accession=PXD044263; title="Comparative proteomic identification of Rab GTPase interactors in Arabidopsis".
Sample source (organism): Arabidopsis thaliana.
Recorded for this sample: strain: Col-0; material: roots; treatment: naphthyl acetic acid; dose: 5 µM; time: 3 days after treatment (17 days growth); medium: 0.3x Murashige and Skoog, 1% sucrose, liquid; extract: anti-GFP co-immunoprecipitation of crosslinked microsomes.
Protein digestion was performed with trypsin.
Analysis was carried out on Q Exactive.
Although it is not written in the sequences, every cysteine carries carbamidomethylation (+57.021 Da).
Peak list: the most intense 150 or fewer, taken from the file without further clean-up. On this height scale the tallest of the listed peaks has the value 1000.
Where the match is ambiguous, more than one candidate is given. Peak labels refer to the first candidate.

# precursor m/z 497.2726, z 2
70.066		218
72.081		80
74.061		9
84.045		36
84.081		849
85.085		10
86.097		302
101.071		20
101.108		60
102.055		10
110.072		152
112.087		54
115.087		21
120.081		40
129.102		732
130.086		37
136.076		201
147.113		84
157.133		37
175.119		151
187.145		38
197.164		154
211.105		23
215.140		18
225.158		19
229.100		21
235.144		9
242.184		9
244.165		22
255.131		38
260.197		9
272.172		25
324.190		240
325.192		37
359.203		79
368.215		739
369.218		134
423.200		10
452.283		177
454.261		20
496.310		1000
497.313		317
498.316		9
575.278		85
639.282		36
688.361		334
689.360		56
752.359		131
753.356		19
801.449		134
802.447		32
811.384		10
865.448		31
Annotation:
y1 175.119
y3 423.200
y5 639.282
y6 752.359
y7 865.448
b2 242.184
y3-CH4SO 359.203
y5-CH4SO 575.278
y6-CH4SO 688.361
y7-CH4SO 801.449
b2-NH3 225.158
a1 101.108
imm T 74.061
imm K-NH3 84.081
imm L/I 86.097
imm R-NH3 112.087
imm K-NH3 isotope 85.085
y6-CH4SO isotope 689.360
y7-CH4SO isotope 802.447
Proposed sequence: KILTDM(+15.99)TR [very likely, 90%]
Calculated mass: 992.5325 Da | Observed mass: 992.531 Da